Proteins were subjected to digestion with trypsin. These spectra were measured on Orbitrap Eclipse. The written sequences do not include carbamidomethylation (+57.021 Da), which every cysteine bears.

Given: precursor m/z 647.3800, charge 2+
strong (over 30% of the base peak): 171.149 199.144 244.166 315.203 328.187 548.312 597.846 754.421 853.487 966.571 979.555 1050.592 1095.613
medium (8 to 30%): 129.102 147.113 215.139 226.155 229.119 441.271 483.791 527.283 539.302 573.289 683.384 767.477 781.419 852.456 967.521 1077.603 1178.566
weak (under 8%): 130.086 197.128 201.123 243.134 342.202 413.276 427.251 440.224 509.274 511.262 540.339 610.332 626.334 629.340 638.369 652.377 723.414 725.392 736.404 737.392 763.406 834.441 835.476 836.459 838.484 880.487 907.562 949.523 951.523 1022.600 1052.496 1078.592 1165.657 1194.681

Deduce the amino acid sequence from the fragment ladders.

The precursor at m/z 647.3800, charge 2+, has a neutral mass of 1292.745 Da.

y series, reading in from the C-terminus, initial value water plus a proton (19.018):
y1 147.113: +128.095 = K
y2 244.166: +97.053 = P
y3 315.203: +71.037 = A
y5 527.283: +212.080 = a gap, perhaps D + P
y6 683.384: +156.101 = R
y7 754.421: +71.037 = A
y8 853.487: +99.066 = V
y9 966.571: +113.084 = L/I
y10 1095.613: +129.042 = E
y11 1194.681: +99.068 = V
From the final y ion to the full peptide (MH+): 99.07 = V

b series, read from the N-terminus, beginning at a proton (1.007):
b2 199.144: +198.137 = a mass that would fit V + V
b3 328.187: +129.043 = E
b4 441.271: +113.084 = L/I
b5 540.339: +99.068 = V
b7 767.477: +227.138 = a gap, perhaps A + R, or L/I + N, or Q + V
b9 979.555: +212.078 = a gap, perhaps D + P
b10 1050.592: +71.037 = A
Mass difference, last b ion to MH+ minus H2O: 225.15 = a gap, perhaps K + P

That gives VVELVAR{212.078}APK; these steps do not settle the rest. Each L may be isoleucine.

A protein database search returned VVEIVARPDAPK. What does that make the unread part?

PD weighs 212.080, for the gap of 212.078.
Peptide mass: 1292.745 Da (calculated).

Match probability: 0.99
Peak assignments: 129.102 y1-H2O, 130.086 y1-NH3, 147.113 y1, 171.149 a2, 199.144 b2, 201.123 internal-VE-CO, 215.139 internal-EI-CO, 226.155 y2-H2O, 229.119 internal-VE, 243.134 internal-EI, 244.166 y2, 315.203 y3, 328.187 b3, 342.202 internal-VEI, 413.276 a4, 427.251 y8++, 440.224 internal-ARPD, 441.271 b4, 483.791 y9++, 509.274 y5-H2O, 527.283 y5, 539.302 y10-H2O++, 540.339 b5, 548.312 y10++, 597.846 y11++, 638.369 parent-H2O++, 683.384 y6, 736.404 y7-H2O, 737.392 y7-NH3, 754.421 y7, 767.477 b7, 835.476 y8-H2O, 836.459 y8-NH3, 853.487 y8, 966.571 y9, 979.555 b9, 1022.600 a10, 1050.592 b10, 1077.603 y10-H2O, 1078.592 y10-NH3, 1095.613 y10, 1194.681 y11